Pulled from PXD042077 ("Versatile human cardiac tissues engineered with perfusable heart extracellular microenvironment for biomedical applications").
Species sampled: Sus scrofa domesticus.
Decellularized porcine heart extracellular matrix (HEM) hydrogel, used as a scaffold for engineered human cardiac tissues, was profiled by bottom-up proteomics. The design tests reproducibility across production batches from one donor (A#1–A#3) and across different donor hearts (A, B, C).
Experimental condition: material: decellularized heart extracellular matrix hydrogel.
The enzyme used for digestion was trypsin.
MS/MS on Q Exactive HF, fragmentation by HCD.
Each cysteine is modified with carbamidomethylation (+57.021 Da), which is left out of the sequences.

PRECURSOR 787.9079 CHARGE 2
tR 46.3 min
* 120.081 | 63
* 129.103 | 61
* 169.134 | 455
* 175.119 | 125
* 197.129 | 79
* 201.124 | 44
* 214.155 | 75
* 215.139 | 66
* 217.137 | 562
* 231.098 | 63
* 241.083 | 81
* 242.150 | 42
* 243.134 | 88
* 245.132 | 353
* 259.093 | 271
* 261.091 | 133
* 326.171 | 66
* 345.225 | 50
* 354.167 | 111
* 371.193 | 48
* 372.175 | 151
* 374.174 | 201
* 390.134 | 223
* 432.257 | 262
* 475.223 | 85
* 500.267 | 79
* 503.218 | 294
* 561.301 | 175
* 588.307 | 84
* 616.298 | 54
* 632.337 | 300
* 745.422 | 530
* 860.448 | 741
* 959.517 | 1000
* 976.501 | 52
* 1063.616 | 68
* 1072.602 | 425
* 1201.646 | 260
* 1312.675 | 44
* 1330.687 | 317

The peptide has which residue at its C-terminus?
It is arginine (R).

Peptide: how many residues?
Its length is 14 residues.

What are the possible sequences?
LMEEIVDLAESGIR (firm, 99%)

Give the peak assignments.
y9 at 959.517 | y8 at 860.448 | a2 at 217.137 | y7 at 745.422 | y10 at 1072.602 | b2 at 245.132 | y12 at 1330.687 | y6 at 632.337 | b4 at 503.218 | internal EE at 259.093 | y4 at 432.257 | y11 at 1201.646 | internal MEE at 390.134 | b3 at 374.174 | y5 at 561.301 | internal EEI at 372.175 | internal ME at 261.091 | y1 at 175.119 | internal EEI-H2O at 354.167 | internal EI at 243.134 | a4 at 475.223 | a5 at 588.307 | internal EE-H2O at 241.083 | internal EI-CO at 215.139 | internal EE-CO at 231.098 | b5 at 616.298 | y3 at 345.225 | y12-H2O at 1312.675

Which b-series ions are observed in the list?
b2, b3, b4 and b5.

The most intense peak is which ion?
m/z 959.517 corresponds to y9, i.e. the last 9 residues (VDLAESGIR), charge 1+.

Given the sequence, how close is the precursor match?
The error is -0.6 ppm, given a calculated m/z of 787.9084.